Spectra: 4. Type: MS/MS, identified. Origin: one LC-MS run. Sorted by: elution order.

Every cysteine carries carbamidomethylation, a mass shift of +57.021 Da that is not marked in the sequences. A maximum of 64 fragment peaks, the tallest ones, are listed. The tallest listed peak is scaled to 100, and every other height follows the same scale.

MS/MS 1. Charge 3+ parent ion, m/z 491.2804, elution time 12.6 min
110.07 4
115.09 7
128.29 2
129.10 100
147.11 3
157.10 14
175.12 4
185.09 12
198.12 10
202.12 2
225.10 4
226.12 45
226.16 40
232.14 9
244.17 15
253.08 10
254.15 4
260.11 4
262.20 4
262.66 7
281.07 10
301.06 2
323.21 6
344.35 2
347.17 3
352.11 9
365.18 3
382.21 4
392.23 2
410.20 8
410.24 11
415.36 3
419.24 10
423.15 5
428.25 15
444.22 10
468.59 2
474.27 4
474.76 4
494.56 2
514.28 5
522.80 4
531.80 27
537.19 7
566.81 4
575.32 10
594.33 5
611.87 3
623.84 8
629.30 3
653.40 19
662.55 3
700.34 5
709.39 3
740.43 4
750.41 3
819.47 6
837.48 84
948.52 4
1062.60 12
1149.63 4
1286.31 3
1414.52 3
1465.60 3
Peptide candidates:
  PKPSPQPSPKPSPK: 0.99
Peak labels: {"y(1)": 147.11, "y(2)": 244.17, "y(4)": 428.25, "y(6)": 653.40, "y(7)": 740.43, "y(8)": 837.48, "y(8) 2+": 419.24, "y(10)": 1062.60, "y(10) 2+": 531.80, "y(11)": 1149.63, "y(11) 2+": 575.32, "y(12) 2+": 623.84, "b(2)": 226.16, "b(3)": 323.21, "b(4)": 410.24, "b(5) 2+": 254.15, "b(10) 2+": 522.80, "y(1)-H2O": 129.10, "y(3)-H2O 2+": 157.10, "y(8)-H2O": 819.47, "y(9)-NH3": 948.52, "y(9)-H2O 2+": 474.27, "y(9)-NH3 2+": 474.76, "b(4)-H2O": 392.23, "b(10)-NH3 2+": 514.28, "internal PS": 185.09, "internal PQ-CO": 198.12, "internal PQ": 226.12, "internal PSPQ": 410.20, "internal PSPKPS": 594.33}

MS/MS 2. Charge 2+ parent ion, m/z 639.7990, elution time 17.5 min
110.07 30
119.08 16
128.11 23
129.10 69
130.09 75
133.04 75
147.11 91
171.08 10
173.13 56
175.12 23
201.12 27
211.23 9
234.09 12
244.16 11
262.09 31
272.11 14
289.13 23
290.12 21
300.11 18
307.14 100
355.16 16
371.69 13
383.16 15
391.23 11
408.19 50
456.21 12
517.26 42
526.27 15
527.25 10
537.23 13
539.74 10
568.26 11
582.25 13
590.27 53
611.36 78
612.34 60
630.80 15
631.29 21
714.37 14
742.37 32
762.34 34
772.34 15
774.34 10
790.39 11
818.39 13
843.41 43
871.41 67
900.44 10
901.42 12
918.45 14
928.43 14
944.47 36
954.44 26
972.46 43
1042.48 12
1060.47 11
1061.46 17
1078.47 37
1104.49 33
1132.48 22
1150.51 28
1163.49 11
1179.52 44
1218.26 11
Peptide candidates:
  VTCRPQETCK: 0.99
Peak labels: {"y(1)": 147.11, "y(2)": 307.14, "y(3)": 408.19, "y(4)": 537.23, "y(6)": 762.34, "y(7)": 918.45, "y(8)": 1078.47, "y(8) 2+": 539.74, "y(9)": 1179.52, "y(9) 2+": 590.27, "b(2)": 201.12, "b(4)": 517.26, "b(6)": 742.37, "b(6) 2+": 371.69, "b(7)": 871.41, "b(8)": 972.46, "b(9)": 1132.48, "y(1)-H2O": 129.10, "y(1)-NH3": 130.09, "y(2)-H2O": 289.13, "y(2)-NH3": 290.12, "y(7)-H2O": 900.44, "y(7)-NH3": 901.42, "y(8)-H2O": 1060.47, "y(8)-NH3": 1061.46, "b(8)-H2O": 954.44, "a(2)": 173.13, "a(6)": 714.37, "a(7)": 843.41, "a(9)": 1104.49, "precursor-H2O 2+": 630.80, "internal TC-CO": 234.09, "internal TC": 262.09, "internal PQE": 355.16, "internal PQET": 456.21, "immonium C(cam)": 133.04, "precursor-H2O 2+ isotope": 631.29}

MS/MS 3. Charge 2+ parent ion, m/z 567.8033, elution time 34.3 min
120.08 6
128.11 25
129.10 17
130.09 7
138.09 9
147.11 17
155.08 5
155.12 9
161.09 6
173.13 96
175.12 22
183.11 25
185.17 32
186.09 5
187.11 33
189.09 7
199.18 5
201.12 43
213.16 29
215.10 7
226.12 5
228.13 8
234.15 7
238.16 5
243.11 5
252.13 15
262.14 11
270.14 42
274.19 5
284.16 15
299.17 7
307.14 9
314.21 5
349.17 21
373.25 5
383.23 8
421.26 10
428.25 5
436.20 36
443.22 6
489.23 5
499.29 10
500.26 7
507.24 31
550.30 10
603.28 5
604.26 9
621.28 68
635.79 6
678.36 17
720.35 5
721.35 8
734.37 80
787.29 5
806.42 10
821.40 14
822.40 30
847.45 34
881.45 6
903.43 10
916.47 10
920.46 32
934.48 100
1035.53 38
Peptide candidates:
  VTSLLNASSDK: 0.99
Peak labels: {"y(1)": 147.11, "y(2)": 262.14, "y(3)": 349.17, "y(4)": 436.20, "y(5)": 507.24, "y(6)": 621.28, "y(7)": 734.37, "y(8)": 847.45, "y(9)": 934.48, "y(10)": 1035.53, "b(2)": 201.12, "y(1)-H2O": 129.10, "y(1)-NH3": 130.09, "y(5)-H2O": 489.23, "y(6)-H2O": 603.28, "y(6)-NH3": 604.26, "y(9)-H2O": 916.47, "b(2)-H2O": 183.11, "b(3)-H2O": 270.14, "b(4)-H2O": 383.23, "a(2)": 173.13, "internal TS-CO": 161.09, "internal NA": 186.09, "internal TS": 189.09, "internal LN": 228.13, "internal LNA": 299.17, "internal SLL": 314.21, "internal SLLN": 428.25}

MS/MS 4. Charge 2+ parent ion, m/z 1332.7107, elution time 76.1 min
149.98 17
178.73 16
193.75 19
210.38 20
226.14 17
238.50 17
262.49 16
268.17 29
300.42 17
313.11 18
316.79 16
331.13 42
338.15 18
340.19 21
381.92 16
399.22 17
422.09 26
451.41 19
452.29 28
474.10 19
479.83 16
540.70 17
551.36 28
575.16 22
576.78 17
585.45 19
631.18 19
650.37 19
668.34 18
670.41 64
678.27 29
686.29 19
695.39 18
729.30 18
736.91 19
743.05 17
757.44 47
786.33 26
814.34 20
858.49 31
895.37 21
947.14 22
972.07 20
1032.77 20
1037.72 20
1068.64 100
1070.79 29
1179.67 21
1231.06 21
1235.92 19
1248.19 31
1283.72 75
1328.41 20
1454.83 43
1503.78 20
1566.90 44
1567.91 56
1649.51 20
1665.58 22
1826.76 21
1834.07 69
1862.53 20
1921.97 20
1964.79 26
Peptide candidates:
  GDSALSEGNPGILAVSQPITSPEILAK: 0.90
Peak labels: {"y(6)": 670.41, "y(7)": 757.44, "y(8)": 858.49, "y(10)": 1068.64, "y(12)": 1283.72, "y(15)": 1566.90, "y(18)": 1834.07, "b(4)": 331.13, "y(11)-NH3": 1179.67, "b(4)-H2O": 313.11, "internal PGI": 268.17, "internal PEI": 340.19, "internal PITS": 399.22, "internal PGILA": 452.29, "internal PGILAV": 551.36, "y(15) isotope": 1567.91}

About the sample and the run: The sample was prepared from Homo sapiens. Experimental condition: clinical group: histologically normal; time: adult; material: colon; extract: basic reversed-phase peptide fractionation; method: basic reversed-phase fractionation, LTQ Orbitrap Elite; fraction: 15. Peptide fragmentation: HCD.